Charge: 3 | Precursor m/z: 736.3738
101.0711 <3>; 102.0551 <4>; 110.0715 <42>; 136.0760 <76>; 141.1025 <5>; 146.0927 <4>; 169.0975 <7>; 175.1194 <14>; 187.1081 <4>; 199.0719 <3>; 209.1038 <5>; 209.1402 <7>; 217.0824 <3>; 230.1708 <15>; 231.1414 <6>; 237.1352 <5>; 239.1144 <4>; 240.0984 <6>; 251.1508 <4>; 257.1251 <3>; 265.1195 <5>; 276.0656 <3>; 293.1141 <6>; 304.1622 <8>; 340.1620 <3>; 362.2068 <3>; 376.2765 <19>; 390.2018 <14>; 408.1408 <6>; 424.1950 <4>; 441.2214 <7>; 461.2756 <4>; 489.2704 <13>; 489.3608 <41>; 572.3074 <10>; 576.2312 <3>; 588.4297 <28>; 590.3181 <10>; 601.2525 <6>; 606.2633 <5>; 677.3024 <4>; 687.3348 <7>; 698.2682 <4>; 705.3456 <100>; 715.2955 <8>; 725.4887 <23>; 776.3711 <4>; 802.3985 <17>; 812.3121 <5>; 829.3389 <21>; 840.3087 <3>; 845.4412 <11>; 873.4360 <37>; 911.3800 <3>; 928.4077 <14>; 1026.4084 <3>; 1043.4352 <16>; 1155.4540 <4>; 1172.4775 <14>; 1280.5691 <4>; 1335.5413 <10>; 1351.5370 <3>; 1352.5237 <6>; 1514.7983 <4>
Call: QQTQHAVEGDC[Carbamidomethyl]DIHVLK[TMT6plex], strong, 90%
Modifications: carbamidomethylation on C11 and a TMT 6/10/11-plex tag on K17
Chemical formula: C90[13C]4H152N27[15N]O31S
Theoretical neutral mass: 2206.1004 Da
Error: -0.4 ppm
Intensity explained: 29%
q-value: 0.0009
Measured neutral mass: 2206.100 Da
Fragment matches: imm(H) 110.0715 | y2 489.3608 | y3 588.4297 | y4 725.4887 | y1 376.2765 | tag ion 230.1708 | b12-NH3 1352.5237 | b2-NH3 240.0984 | b5-NH3 606.2633 | b6-NH3 677.3024 | b2-H2O 239.1144 | imm(E) 102.0551 | b7-NH3 776.3711 | b2 257.1251 | a1 101.0711 | b12-H2O 1351.5370 | b3-H2O 340.1620

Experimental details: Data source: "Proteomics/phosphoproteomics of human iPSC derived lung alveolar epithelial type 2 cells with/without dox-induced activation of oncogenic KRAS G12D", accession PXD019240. Sample origin: Homo sapiens. Sample conditions: strain: iPSC line with NKX2-1 GFP and SFTPC tdTomato reporters; material: iPSC-derived alveolar epithelial type 2 cells; genotype: doxycycline-inducible KRAS G12D in AAVS1; extract: whole proteome; tmt mix: doxycycline vs vehicle. Peptides were produced with trypsin as the protease. The instrument in this experiment was Q Exactive HF-X. Where isotope peaks gave a fragment's charge, it was converted to its singly charged m/z.